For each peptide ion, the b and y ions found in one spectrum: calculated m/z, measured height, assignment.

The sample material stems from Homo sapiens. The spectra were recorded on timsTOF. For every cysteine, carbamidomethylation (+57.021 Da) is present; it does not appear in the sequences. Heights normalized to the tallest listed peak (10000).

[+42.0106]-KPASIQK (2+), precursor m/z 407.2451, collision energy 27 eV
268.17	10000 <b_2>
275.17	4683 <y_2>
339.20	5557 <b_3>
475.29	3096 <y_4>
539.32	5557 <b_5>
546.32	7700 <y_5>
643.38	7935 <y_6>

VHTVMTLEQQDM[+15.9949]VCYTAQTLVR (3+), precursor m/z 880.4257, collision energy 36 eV
387.27	4224 <y_3>
488.32	4915 <y_4>
520.27	5430 <b_9^2+>
556.28	10000 <y_9^2+>
568.29	3103 <b_5>
616.38	4827 <y_5>
641.81	8364 <b_11^2+>
669.34	5688 <b_6>
679.33	6553 <y_11^2+>
687.41	1724 <y_6>
715.33	4224 <b_12^2+>
764.86	7070 <b_13^2+>
782.42	5088 <b_7>
788.46	4138 <y_7>
800.88	6812 <y_13^2+>
911.47	9653 <b_8>
926.41	5347 <b_15^2+>
951.53	7241 <y_8>
976.93	4656 <b_16^2+>
1036.49	5688 <y_17^2+>
1039.52	5864 <b_9>
1111.56	4568 <y_9>
1127.00	4827 <b_19^2+>
1167.58	3362 <b_10>
1202.07	10000 <y_20^2+>
1210.62	5088 <y_10>
1233.08	8877 <b_21^2+>
1282.61	776 <b_11>
1357.66	4138 <y_11>
1472.69	4482 <y_12>

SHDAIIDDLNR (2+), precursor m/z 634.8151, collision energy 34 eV
225.10	8052 <b_2>
289.16	5537 <y_2>
340.13	10000 <b_3>
402.25	3281 <y_3>
411.16	4102 <b_4>
517.27	3384 <y_4>
524.25	3486 <b_5>
637.33	3281 <b_6>
745.38	2717 <y_6>
858.47	5386 <y_7>
867.38	4102 <b_8>
929.51	2922 <y_8>
1044.53	3384 <y_9>

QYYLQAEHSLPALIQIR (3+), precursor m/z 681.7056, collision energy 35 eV
288.20	5347 <y_2>
405.76	6250 <y_7^2+>
455.19	3057 <b_3>
517.24	4722 <b_8^2+>
529.35	10000 <y_4>
574.35	4792 <y_10^2+>
642.43	4236 <y_5>
674.39	4307 <y_12^2+>
696.34	4097 <b_5>
713.47	1597 <y_6>
738.42	5693 <y_13^2+>
810.52	4307 <y_7>
876.49	5000 <y_15^2+>
1010.64	2084 <y_9>

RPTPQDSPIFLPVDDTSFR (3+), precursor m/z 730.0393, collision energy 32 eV
254.16	246 <b_2>
322.19	411 <y_2>
355.21	682 <b_3>
391.69	616 <b_7^2+>
409.22	266 <y_3>
440.22	2156 <b_8^2+>
452.26	211 <b_4>
468.72	3665 <y_8^2+>
496.76	1975 <b_9^2+>
510.27	933 <y_4>
525.27	2035 <y_9^2+>
570.30	2466 <b_10^2+>
580.32	376 <b_5>
598.80	506 <y_10^2+>
625.29	1278 <y_5>
626.84	2822 <b_11^2+>
675.36	376 <b_12^2+>
695.35	1053 <b_6>
703.87	562 <y_12^2+>
724.90	241 <b_13^2+>
740.32	1559 <y_6>
747.39	486 <y_13^2+>
782.38	1183 <b_7>
782.41	120 <b_14^2+>
839.39	1093 <y_7>
839.93	426 <b_15^2+>
890.45	115 <b_16^2+>
936.44	10000 <y_8>
992.52	2737 <b_9>
1049.53	958 <y_9>
1139.58	1735 <b_10>
1196.59	541 <y_10>
1252.67	822 <b_11>
1309.68	236 <y_11>
1406.73	206 <y_12>

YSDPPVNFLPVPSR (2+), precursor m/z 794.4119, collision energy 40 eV
359.20	8076 <y_3>
458.27	2500 <y_4>
463.18	6826 <b_4>
555.32	5771 <y_5>
560.24	8174 <b_5>
668.41	7310 <y_6>
773.35	865 <b_7>
815.48	4231 <y_7>
920.41	5098 <b_8>
929.52	10000 <y_8>
1028.59	7114 <y_9>
1033.50	1827 <b_9>
1125.64	9326 <y_10>
1222.69	8462 <y_11>
1337.72	961 <y_12>

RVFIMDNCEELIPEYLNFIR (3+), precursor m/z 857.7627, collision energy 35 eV
256.18	1985 <b_2>
288.20	4746 <y_2>
403.25	1284 <b_3>
516.33	3152 <b_4>
518.74	3074 <b_8^2+>
526.28	4048 <y_8^2+>
583.26	350 <b_9^2+>
647.37	1595 <b_5>
647.78	8325 <b_10^2+>
662.40	428 <y_5>
704.32	5098 <b_11^2+>
760.87	3657 <b_12^2+>
825.46	1713 <y_6>
876.44	2686 <b_7>
954.50	1517 <y_7>
1036.47	389 <b_8>
1051.56	10000 <y_8>
1164.64	1713 <y_9>
1165.51	2218 <b_9>
1294.56	2296 <b_10>
1407.64	1401 <b_11>

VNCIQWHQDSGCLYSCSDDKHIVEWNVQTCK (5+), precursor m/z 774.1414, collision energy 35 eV
204.60	849 <y_3^2+>
307.14	9526 <y_2>
374.15	1887 <b_3>
408.19	5566 <y_3>
532.75	6133 <y_8^2+>
536.25	1226 <y_4>
591.26	5659 <b_9^2+>
615.29	7168 <b_5>
635.32	6699 <y_5>
663.29	7925 <b_11^2+>
707.35	6602 <y_11^2+>
743.30	7925 <b_12^2+>
749.36	5283 <y_6>
799.85	7925 <b_13^2+>
828.91	6699 <y_13^2+>
924.89	6792 <b_15^2+>
929.94	7925 <y_15^2+>
935.44	5283 <y_7>
1009.96	7734 <y_16^2+>
1053.47	10000 <y_17^2+>
1064.48	6602 <y_8>
1135.00	5376 <y_18^2+>
1163.55	4622 <y_9>
1181.52	6416 <b_9>

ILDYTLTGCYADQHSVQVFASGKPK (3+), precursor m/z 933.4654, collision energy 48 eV
227.18	5884 <b_2>
342.20	7310 <b_3>
429.28	3362 <y_4>
505.27	3445 <b_4>
516.31	2354 <y_5>
587.35	3530 <y_6>
606.31	5967 <b_5>
719.40	1932 <b_6>
734.42	3782 <y_7>
820.45	5967 <b_7>
833.49	4370 <y_8>
881.45	7227 <y_16^2+>
961.55	3193 <y_9>
989.98	7393 <y_18^2+>
1040.50	6724 <y_19^2+>
1147.57	4370 <y_21^2+>
1284.71	1681 <y_12>
1286.61	10000 <y_23^2+>
1412.76	4202 <y_13>

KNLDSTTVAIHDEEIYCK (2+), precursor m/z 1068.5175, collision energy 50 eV
471.26	8496 <b_4>
583.29	3157 <y_4>
659.34	3459 <b_6>
760.38	3083 <b_7>
930.49	3308 <b_9>
956.40	2708 <y_7>
1093.46	10000 <y_8>
1277.58	3835 <y_10>

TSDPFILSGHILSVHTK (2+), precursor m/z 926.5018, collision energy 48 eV
248.16	8887 <y_2>
401.17	7002 <b_4>
684.40	9443 <y_6>
797.49	6221 <y_7>
1078.60	10000 <y_10>

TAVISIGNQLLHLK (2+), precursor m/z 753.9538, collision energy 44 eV
272.16	10000 <b_3>
397.26	7700 <y_3>
472.28	8101 <b_5>
510.34	6802 <y_4>
585.36	3401 <b_6>
623.42	7402 <y_5>
751.48	2600 <y_6>
865.53	7798 <y_7>
884.48	2100 <b_9>
922.55	9502 <y_8>
1035.63	5898 <y_9>
1122.66	7002 <y_10>
1235.75	2100 <y_11>

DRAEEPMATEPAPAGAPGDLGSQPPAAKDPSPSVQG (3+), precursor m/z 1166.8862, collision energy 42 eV
614.27	8730 <b_11^2+>
625.82	6523 <y_13^2+>
900.39	8223 <b_8>
914.46	4321 <y_9>
952.97	2034 <y_20^2+>
985.49	2966 <y_10>
988.95	10000 <b_20^2+>
1101.05	763 <y_24^2+>
1125.01	5000 <b_23^2+>
1130.48	5083 <b_10>
1153.58	1864 <y_12>
1173.54	2034 <b_24^2+>
1250.64	9917 <y_13>
1395.62	5679 <b_13>
1506.70	3220 <b_31^2+>

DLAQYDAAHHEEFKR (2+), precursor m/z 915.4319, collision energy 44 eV
303.21	8018 <y_2>
428.21	7622 <b_4>
450.28	4951 <y_3>
591.28	6436 <b_5>
708.37	10000 <y_5>
777.34	9209 <b_7>
845.43	6636 <y_6>
848.38	4355 <b_8>
982.49	3665 <y_7>
985.44	2971 <b_9>
1053.52	5444 <y_8>
1122.50	2773 <b_10>
1239.59	3960 <y_10>
1251.54	3960 <b_11>